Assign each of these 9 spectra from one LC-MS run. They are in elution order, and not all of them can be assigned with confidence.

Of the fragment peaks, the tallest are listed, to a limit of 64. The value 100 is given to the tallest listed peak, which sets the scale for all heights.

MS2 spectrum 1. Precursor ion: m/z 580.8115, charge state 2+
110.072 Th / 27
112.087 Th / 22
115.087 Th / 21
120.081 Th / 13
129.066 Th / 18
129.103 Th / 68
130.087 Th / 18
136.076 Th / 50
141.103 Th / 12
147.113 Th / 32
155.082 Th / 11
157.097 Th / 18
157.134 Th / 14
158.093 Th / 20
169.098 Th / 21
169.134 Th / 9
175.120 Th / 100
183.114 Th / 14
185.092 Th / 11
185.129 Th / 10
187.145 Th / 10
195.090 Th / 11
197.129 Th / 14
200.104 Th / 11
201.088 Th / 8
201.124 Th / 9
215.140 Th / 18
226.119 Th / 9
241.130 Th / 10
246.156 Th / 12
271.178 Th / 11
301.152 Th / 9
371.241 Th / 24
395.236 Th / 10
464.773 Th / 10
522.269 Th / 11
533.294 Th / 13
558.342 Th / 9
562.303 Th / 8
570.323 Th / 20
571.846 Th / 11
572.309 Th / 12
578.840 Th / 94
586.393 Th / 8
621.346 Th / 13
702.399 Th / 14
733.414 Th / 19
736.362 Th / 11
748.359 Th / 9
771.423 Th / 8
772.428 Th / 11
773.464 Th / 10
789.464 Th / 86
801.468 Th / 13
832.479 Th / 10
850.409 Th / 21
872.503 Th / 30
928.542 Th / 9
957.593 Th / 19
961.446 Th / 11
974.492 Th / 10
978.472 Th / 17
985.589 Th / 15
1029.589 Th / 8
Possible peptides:
1) AGAEVTVASVEK	high
PTMs: none | Calculated monoisotopic mass: 1159.6085 Da | Cleavages seen: 6 of 11
Annotated peaks: y1 147.11, y5 533.29, y7 733.41, y8 832.48, b2 129.07, b3 200.10, y1-H2O 129.10, y1-NH3 130.09
Another precursor seems to contribute: SPQNDVFEAR (2+), giving y1 175.12, b2 185.09, y2 246.16, y4 522.27, y6 736.36, y7 850.41, y8 978.47

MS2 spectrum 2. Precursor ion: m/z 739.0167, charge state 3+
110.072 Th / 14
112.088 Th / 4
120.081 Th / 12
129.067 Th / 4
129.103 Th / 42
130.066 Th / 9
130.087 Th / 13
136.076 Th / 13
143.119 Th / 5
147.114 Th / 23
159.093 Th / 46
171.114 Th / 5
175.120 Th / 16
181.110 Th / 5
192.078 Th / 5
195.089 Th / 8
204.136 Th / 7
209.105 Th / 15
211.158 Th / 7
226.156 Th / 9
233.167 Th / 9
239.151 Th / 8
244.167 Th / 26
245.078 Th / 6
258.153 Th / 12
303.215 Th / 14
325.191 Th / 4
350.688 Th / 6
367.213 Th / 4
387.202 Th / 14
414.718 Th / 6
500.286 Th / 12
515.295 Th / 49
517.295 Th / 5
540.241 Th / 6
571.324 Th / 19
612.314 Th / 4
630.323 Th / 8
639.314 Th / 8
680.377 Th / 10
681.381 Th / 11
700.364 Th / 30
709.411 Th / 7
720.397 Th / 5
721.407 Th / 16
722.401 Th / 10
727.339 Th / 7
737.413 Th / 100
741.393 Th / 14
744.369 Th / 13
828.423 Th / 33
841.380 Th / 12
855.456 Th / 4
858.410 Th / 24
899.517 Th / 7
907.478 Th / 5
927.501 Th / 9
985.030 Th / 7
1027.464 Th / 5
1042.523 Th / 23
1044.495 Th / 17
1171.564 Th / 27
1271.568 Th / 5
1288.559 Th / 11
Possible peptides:
1) TREIAEQVDEWNNDPDRK	very high
PTMs: none | Calculated monoisotopic mass: 2214.0301 Da | Cleavages seen: 15 of 17 | Taxon: Triticum aestivum
Annotated peaks: y1 147.11, y2 303.22, y4 515.30, y5 630.32, y6 744.37, y7 858.41, y8 1044.50, y10 1288.56, b2 258.15, b3 387.20, b4 500.29, b5 571.32, b6 700.36, b6 2+ 350.69, b7 828.42, b7 2+ 414.72, b8 927.50, b9 1042.52, b10 1171.56, y1-H2O 129.10, y1-NH3 130.09, y5-H2O 612.31, y6-NH3 727.34, y7-NH3 841.38, y8-NH3 1027.46, int DE 245.08, imm. R-NH3 112.09, imm. W 159.09

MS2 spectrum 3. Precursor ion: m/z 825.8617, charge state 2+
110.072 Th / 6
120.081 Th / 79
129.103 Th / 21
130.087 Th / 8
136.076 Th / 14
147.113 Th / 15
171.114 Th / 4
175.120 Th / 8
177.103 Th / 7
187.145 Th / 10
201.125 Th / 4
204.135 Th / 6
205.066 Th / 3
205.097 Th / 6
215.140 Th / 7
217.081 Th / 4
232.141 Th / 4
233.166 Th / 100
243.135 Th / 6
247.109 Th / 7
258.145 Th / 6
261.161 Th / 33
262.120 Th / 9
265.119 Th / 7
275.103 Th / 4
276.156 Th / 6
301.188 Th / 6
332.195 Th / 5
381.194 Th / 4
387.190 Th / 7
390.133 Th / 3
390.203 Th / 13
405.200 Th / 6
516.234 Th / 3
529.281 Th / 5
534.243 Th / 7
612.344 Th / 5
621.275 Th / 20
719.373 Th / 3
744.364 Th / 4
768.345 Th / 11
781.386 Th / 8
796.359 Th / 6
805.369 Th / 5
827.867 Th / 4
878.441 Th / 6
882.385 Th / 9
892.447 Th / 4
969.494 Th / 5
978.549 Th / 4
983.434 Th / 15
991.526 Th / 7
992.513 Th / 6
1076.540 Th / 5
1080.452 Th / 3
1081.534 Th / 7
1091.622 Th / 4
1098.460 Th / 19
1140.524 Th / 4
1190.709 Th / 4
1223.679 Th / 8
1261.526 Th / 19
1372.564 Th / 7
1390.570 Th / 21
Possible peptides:
1) FIEYDTNFSEEEK	very high
PTMs: none | Calculated monoisotopic mass: 1649.7097 Da | Cleavages seen: 11 of 12
Annotated peaks: y1 147.11, y2 276.16, y3 405.20, y4 534.24, y5 621.28, y6 768.35, y7 882.39, y8 983.43, y9 1098.46, y10 1261.53, y11 1390.57, b2 261.16, b3 390.20, y1-H2O 129.10, y1-NH3 130.09, y2-H2O 258.15, y3-H2O 387.19, y4-H2O 516.23, y9-H2O 1080.45, y11-H2O 1372.56, a2 233.17, int IE-CO 215.14, int DT 217.08, int IE 243.14, int NF 262.12, imm. F 120.08, imm. Y 136.08

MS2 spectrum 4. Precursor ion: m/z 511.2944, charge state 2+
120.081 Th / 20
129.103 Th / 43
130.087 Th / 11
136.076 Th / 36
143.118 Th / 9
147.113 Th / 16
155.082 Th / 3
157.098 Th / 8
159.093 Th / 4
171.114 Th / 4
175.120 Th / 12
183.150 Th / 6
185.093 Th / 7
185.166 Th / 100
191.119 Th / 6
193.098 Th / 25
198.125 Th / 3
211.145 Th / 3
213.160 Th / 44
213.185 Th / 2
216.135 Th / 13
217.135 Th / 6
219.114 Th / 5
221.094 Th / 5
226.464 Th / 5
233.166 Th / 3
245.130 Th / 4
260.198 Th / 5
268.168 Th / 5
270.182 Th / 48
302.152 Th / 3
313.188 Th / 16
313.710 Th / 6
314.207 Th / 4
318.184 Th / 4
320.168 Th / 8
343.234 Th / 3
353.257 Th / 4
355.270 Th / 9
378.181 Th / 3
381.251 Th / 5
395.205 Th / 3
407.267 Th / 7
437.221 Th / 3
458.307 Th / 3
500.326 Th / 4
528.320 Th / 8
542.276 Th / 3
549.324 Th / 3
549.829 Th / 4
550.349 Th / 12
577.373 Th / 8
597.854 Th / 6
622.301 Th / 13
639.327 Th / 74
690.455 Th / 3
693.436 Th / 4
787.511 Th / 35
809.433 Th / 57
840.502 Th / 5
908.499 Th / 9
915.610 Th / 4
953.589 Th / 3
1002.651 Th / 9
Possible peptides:
1) IVGIPFGYR	very high
PTMs: none | Calculated monoisotopic mass: 1020.5757 Da | Cleavages seen: 7 of 8
Annotated peaks: y1 175.12, y3 395.21, y4 542.28, y5 639.33, y5 2+ 320.17, y7 809.43, y8 908.50, b2 213.16, b3 270.18, y3-NH3 378.18, y5-NH3 622.30, a2 185.17, int VG-CO 129.10, int GI-CO 143.12, int VG 157.10, int GI 171.11, int IP-CO 183.15, int GY-CO 193.10, int IP 211.15, int PF-CO 217.14, int GY 221.09, int PF 245.13, int GIP 268.17, int PFG 302.15, imm. F 120.08, imm. Y 136.08
Another precursor seems to contribute: VLGYPSKPIGLFIK (3+), giving y1 147.11, y2 260.20, y3 407.27, y5 577.37, y6 690.46, y7 787.51, y8 915.61

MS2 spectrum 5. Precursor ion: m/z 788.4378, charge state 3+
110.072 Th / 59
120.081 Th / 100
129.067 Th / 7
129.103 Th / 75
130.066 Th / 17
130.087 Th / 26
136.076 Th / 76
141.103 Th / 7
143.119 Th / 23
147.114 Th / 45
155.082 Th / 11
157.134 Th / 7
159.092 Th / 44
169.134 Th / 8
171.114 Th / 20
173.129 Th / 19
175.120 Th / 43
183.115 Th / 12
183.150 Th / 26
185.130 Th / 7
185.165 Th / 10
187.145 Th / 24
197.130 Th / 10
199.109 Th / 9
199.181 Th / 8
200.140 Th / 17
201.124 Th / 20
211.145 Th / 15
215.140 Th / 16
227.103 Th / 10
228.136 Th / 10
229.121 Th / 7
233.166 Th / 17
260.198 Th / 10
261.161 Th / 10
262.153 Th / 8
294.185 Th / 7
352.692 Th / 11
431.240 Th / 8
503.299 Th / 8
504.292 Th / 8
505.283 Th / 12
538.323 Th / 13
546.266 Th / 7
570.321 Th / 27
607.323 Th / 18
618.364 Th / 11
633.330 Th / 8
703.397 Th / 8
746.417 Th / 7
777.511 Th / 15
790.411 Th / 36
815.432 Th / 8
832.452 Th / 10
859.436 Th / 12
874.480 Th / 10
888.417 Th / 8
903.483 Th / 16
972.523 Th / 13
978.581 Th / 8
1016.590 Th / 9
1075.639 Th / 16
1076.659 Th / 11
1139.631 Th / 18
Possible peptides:
1) EHGGILPPPVNIPPM(+15.99)LTVNPVR	low
Annotated peaks: y1 175.12, y10 1139.63, y10 2+ 570.32, b6 607.32, b7 2+ 352.69, y9-CH4SO 978.58, y10-CH4SO 1075.64, y10-CH4SO 2+ 538.32, imm. H 110.07

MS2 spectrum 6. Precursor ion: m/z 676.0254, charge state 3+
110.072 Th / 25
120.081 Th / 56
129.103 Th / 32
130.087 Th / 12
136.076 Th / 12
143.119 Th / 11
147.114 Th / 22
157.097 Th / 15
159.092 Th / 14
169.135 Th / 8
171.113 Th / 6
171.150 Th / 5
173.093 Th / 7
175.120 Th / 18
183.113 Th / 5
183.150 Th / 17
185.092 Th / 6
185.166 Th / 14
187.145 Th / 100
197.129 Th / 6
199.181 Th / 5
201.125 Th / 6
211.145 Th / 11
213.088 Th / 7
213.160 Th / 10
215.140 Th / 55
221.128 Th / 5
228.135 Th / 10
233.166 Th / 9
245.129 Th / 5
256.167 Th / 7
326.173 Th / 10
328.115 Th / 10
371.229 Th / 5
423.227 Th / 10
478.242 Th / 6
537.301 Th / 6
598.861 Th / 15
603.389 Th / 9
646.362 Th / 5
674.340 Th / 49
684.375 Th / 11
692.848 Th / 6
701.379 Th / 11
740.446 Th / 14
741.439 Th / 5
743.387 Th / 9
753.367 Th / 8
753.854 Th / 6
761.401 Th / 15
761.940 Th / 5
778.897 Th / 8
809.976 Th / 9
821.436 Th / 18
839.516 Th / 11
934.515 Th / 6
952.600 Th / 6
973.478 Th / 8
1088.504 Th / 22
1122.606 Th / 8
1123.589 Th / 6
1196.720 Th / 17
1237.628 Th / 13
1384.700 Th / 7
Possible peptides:
1) TLVGVATFDSTIHFYNLK	very high
PTMs: none | Calculated monoisotopic mass: 2025.0571 Da | Cleavages seen: 11 of 17
Annotated peaks: y1 147.11, y4 537.30, y5 684.38, y6 821.44, y7 934.52, y9 1122.61, y10 1237.63, y11 1384.70, y11 2+ 692.85, y13 2+ 778.90, b2 215.14, b4 371.23, y1-H2O 129.10, y1-NH3 130.09, b2-H2O 197.13, a2 187.15, int VA-CO 143.12, int VG 157.10, int VA 171.11, int AT 173.09, int LV-CO 185.17, int LV 213.16, int NL 228.14, int VGV 256.17, imm. H 110.07, imm. F 120.08, imm. Y 136.08

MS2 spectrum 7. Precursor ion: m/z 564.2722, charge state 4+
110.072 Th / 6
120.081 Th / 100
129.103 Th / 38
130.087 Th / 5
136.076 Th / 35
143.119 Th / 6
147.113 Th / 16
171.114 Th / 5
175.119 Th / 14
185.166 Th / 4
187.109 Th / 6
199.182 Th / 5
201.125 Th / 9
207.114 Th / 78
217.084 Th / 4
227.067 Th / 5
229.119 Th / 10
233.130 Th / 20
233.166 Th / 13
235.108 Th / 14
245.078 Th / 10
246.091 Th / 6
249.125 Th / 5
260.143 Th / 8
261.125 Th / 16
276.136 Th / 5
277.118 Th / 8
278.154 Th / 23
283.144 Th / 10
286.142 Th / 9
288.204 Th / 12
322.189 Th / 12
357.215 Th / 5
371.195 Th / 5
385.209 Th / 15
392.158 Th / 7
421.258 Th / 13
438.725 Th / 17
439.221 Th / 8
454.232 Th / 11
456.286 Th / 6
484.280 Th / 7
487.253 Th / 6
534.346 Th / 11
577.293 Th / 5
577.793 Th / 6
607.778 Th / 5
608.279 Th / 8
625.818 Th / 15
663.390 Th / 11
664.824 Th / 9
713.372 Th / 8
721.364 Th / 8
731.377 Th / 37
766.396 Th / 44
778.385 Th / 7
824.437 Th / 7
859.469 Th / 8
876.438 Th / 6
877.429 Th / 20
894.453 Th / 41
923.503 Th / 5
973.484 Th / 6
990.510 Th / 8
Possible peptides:
1) VGLDVFEDEPYMKPGLADMK	high
PTMs: none | Calculated monoisotopic mass: 2253.0697 Da | Cleavages seen: 8 of 19
Annotated peaks: y1 147.11, y2 278.15, y7 731.38, y8 859.47, y9 990.51, y11 2+ 625.82, b4 385.21, b5 484.28, y1-NH3 130.09, y2-H2O 260.14, y2-NH3 261.13, y7-H2O 713.37, y9-NH3 973.48, y9-NH3 2+ 487.25, a2 129.10, a4 357.22, a5 456.29, int GLD 286.14, int PGLAD 454.23, imm. F 120.08, imm. Y 136.08

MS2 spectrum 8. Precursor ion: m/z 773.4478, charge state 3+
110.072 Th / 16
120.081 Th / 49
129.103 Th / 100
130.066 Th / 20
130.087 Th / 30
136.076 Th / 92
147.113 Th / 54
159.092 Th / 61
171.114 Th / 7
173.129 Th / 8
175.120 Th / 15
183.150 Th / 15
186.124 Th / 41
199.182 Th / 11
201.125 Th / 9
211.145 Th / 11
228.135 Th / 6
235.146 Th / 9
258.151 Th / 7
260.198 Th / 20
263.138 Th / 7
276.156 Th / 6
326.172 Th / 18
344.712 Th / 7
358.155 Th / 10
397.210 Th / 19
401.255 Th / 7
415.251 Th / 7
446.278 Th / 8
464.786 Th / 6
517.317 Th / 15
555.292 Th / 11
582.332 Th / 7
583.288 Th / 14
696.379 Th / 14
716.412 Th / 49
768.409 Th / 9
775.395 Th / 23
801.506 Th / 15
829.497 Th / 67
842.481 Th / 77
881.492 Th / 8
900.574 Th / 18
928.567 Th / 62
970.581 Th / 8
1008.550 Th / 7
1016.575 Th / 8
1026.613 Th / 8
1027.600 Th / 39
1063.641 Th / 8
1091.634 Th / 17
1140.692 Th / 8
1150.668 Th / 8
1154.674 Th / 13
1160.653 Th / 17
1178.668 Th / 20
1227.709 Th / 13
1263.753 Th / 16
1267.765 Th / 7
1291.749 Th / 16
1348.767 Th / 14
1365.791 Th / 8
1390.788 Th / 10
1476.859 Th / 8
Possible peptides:
1) LREIGFIVYSIGKPLDAWLK	very high
PTMs: none | Calculated monoisotopic mass: 2317.3198 Da | Cleavages seen: 12 of 19
Annotated peaks: y1 147.11, y2 260.20, y3 446.28, y4 517.32, y7 842.48, y8 970.58, y9 1027.60, y10 1140.69, y11 1227.71, y12 1390.79, b6 716.41, b7 829.50, b7 2+ 415.25, b8 928.57, b8 2+ 464.79, b9 1091.63, b10 1178.67, b11 1291.75, b12 1348.77, b13 1476.86, y1-H2O 129.10, y1-NH3 130.09, y18-NH3 2+ 1016.58, b10-H2O 1160.65, a7 801.51, a8 900.57, a9 1063.64, a10 1150.67, a11 1263.75, int IG 171.11, int SI-CO 173.13, int PL-CO 183.15, int GK 186.12, int SI 201.13, int PL 211.15, int VY-CO 235.15, int VY 263.14, int PLD 326.17, int PLDA 397.21, int PLDAW 583.29, int PLDAWL 696.38, imm. F 120.08, imm. Y 136.08, imm. W 159.09

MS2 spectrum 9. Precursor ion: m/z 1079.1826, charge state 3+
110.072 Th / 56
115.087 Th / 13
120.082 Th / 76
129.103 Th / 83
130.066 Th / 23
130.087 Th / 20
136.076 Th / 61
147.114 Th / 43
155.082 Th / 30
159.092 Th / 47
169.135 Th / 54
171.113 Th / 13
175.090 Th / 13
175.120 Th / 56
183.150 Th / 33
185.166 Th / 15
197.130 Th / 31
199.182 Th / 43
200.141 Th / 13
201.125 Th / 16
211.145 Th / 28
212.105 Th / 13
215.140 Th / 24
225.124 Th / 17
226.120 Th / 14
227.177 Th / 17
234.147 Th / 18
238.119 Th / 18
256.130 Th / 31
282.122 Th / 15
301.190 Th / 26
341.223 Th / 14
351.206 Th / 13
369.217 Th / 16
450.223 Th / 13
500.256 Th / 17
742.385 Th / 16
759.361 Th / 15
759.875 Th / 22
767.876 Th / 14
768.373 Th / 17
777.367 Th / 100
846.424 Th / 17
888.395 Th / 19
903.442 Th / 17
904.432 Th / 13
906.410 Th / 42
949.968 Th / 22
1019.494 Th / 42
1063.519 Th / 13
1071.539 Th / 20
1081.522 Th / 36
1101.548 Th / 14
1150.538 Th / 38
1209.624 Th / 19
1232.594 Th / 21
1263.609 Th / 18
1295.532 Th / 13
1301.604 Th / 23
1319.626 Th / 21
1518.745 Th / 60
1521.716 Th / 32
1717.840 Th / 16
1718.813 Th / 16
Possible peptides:
1) LIDYGFHGPTM(+15.99)SWPVPGTLMIEPTESESK	low
2) LIDYGFHGPTMSW(+15.99)PVPGTLMIEPTESESK	low
Localization is not certain.
Annotated peaks for the leading candidate: y1 147.11, y2 234.15, y4 450.22, y7 777.37, y8 906.41, y9 1019.49, y10 1150.54, y11 1263.61, y14 1518.75, y14 2+ 759.88, b2 227.18, b7 846.42, b8 903.44, b10 1101.55, y1-H2O 129.10, y1-NH3 130.09, y7-H2O 759.36, y8-H2O 888.40, a2 199.18, int GP 155.08, int PV-CO 169.14, int PV 197.13, int TL 215.14, int GPT-H2O 238.12, int GPT 256.13, int PVPG 351.21, int PGTL 369.22, int PGTLM 500.26, imm. H 110.07, imm. F 120.08, imm. Y 136.08, imm. W 159.09

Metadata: The digest was prepared with trypsin. The data were collected using HCD fragmentation.